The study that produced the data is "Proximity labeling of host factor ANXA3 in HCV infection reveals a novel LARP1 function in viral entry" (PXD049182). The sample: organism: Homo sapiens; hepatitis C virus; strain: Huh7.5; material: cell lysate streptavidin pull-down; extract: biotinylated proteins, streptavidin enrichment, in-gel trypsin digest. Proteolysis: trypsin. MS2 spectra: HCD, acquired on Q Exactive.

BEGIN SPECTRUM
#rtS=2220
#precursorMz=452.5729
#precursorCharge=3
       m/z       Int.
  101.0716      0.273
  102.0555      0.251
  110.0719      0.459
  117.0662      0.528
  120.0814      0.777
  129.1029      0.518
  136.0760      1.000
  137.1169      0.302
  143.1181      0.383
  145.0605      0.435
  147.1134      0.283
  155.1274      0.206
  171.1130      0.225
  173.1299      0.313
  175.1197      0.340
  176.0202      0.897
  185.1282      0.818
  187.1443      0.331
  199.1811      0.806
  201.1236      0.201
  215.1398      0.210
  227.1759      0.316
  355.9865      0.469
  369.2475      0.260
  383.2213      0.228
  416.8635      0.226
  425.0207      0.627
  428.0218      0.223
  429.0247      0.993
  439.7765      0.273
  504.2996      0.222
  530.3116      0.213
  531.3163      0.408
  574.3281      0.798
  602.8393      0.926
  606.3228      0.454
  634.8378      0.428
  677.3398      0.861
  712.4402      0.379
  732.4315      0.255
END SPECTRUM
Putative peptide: SGGM(+15.99)ER(+10.01)PFVLAR(+10.01) (confident)
Modified residues: oxidation on M4, a heavy SILAC label on R6 and a heavy SILAC label on R12; Molecular formula: C45[13C]12H94N10[15N]8O17S; Calculated mass: 1354.6930 Da; Error: +2.8 ppm; Bonds covered: 7 of 11; Source protein: Neutral alpha-glucosidase AB (GANAB, Q14697); Observed mass: 1354.697 Da
What each peak is:
- imm(E), 102.0555
- a2+, 117.0662
- imm(F), 120.0814
- b2+, 145.0605
- y1+, 185.1282
- y3+, 369.2475
- y7++, 439.7765
- y8++, 504.2996
- y10-CH4SO++, 574.3281
- y11-CH4SO++, 602.8393
- y10++, 606.3228
- y11++, 634.8378
- y6+, 712.4402